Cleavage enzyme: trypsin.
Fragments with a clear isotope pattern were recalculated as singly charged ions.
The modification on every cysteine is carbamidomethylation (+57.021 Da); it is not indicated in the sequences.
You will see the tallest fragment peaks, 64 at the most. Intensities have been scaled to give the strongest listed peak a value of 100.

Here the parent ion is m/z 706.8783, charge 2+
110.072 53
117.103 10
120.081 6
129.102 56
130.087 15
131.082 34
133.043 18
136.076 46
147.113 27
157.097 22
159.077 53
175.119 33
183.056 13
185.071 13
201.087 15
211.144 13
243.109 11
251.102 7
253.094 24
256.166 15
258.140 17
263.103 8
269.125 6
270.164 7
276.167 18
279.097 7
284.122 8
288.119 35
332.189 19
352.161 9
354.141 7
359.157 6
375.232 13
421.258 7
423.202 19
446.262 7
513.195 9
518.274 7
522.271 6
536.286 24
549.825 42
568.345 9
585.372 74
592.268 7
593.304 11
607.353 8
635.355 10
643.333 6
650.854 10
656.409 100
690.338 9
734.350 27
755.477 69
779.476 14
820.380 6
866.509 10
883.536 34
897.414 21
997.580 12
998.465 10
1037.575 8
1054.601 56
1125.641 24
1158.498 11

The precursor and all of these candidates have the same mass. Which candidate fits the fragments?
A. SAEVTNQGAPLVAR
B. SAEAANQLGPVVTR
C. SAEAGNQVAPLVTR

SAEAGNQVAPLVTR, option C.

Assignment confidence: 99%
Fragment annotation: y6 at 656.409, y5 at 585.372, y7 at 755.477, y10 at 1054.601, b2 at 159.077, b3 at 288.119, a2 at 131.082, y8 at 883.536, y1 at 175.119, y11 at 1125.641, y2 at 276.167, int. AE at 201.087, y3 at 375.232, int. PL at 211.144, y9 at 997.580, int. NQ at 243.109, y8-17 at 866.509, y5-17 at 568.345, b6-17 at 513.195, y10-17 at 1037.575, b4 at 359.157